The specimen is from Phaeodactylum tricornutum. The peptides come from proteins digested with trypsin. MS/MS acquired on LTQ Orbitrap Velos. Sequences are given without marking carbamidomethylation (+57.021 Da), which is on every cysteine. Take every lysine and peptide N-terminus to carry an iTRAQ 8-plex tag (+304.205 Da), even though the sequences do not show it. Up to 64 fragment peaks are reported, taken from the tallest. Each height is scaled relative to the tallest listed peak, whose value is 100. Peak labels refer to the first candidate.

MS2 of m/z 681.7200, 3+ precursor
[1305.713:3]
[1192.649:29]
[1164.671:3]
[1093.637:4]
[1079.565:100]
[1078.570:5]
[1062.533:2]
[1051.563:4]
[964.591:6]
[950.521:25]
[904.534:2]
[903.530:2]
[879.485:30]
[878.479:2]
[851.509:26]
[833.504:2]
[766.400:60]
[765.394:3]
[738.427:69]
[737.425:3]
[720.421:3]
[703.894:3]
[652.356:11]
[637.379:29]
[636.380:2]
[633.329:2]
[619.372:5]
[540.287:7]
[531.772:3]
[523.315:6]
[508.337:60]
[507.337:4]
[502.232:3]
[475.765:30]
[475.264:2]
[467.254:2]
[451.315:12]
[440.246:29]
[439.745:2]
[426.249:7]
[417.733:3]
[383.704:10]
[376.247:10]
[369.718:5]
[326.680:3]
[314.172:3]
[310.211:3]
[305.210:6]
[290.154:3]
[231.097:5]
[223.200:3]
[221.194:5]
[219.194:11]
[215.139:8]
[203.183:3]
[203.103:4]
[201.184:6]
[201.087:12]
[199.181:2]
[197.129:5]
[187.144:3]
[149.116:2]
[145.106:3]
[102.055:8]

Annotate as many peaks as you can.
imm. E (102.055) | internal-IT-CO (187.144) | internal-IT-H2O (197.129) | internal-AE (201.087) | internal-TE-CO (203.103) | internal-IT (215.139) | internal-TE (231.097) | whole tag (305.210) | internal-IAE (314.172) | y4²⁺ (369.718) | b1 (376.247) | y1 (451.315) | y2 (508.337) | b2 (523.315) | y3-H2O (619.372) | y3 (637.379) | b3 (652.356) | y4-H2O (720.421) | y4 (738.427) | b4 (766.400) | y5-H2O (833.504) | y5 (851.509) | b5 (879.485) | b6 (950.521) | y6 (964.591) | a7 (1051.563) | b7-NH3 (1062.533) | b7 (1079.565) | y7 (1093.637) | y8 (1164.671) | b8 (1192.649)

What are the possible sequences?
AFENIAEIITEGK, 99%

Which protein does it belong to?
Uncharacterized protein (PTTT1_LOCUS22886, A0A8J9SVZ9), residues 120 to 132.

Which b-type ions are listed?
b1, b2, b3, b4, b5, b6, b7 and b8.

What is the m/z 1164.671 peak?
What appears at m/z 1164.671 is y8, namely the last 8 residues (AEIITEGK), charge 1+.

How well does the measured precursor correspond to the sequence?
The theoretical m/z is 681.7243, which gives an error of -6.2 ppm.